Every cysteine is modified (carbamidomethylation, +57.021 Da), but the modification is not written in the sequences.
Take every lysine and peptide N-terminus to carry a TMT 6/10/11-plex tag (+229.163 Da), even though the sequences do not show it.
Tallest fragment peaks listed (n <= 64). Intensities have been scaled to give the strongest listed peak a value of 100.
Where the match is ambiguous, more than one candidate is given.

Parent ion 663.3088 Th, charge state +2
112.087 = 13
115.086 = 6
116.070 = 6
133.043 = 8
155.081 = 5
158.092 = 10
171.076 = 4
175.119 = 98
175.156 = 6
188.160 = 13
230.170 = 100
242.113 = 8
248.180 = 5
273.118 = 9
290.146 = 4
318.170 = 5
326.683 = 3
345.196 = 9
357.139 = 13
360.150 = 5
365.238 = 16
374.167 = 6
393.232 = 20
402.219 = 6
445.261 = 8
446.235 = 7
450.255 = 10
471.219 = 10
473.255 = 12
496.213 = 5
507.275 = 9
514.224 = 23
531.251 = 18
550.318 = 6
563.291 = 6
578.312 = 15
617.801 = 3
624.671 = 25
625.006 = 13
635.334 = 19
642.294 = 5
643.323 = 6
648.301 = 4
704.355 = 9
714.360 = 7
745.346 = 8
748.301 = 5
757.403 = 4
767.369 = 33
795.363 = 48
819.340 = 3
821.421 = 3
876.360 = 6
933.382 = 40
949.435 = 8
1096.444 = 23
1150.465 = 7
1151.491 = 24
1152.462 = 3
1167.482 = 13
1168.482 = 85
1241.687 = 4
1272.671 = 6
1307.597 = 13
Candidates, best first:
1) YGGAGCPGSDR - near certain
Error: -0.2 ppm | Cleavages seen: 9 of 10 | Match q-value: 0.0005 | From protein: Uncharacterized protein (NEMVEDRAFT_v1g110159, A7S9H7) | Organism: Nematostella vectensis | Precursor neutral mass: 1324.603 Da
Explained peaks:
* 112.087 = immonium R-NH3
* 133.043 = immonium C(cam)
* 155.081 = PG internal
* 158.092 = y1-NH3
* 175.119 = y1
* 230.170 = cleaved tag
* 242.113 = PGS internal
* 273.118 = y2-NH3
* 290.146 = y2
* 357.139 = PGSD internal
* 360.150 = y3-NH3
* 365.238 = a1
* 393.232 = b1
* 450.255 = b2
* 507.275 = b3
* 514.224 = y5-NH3
* 531.251 = y5
* 550.318 = a4
* 578.312 = b4
* 635.334 = b5
* 748.301 = y7
* 767.369 = a6
* 795.363 = b6
* 819.340 = y8
* 876.360 = y9
* 933.382 = y10
* 949.435 = b8
* 1151.491 = b10

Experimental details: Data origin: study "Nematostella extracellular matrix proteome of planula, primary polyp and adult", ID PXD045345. The sample was prepared from Nematostella vectensis. Experimental condition: material: decellularized mesoglea (extracellular matrix). Digestion of the proteins employed trypsin. Source instrument: Q Exactive.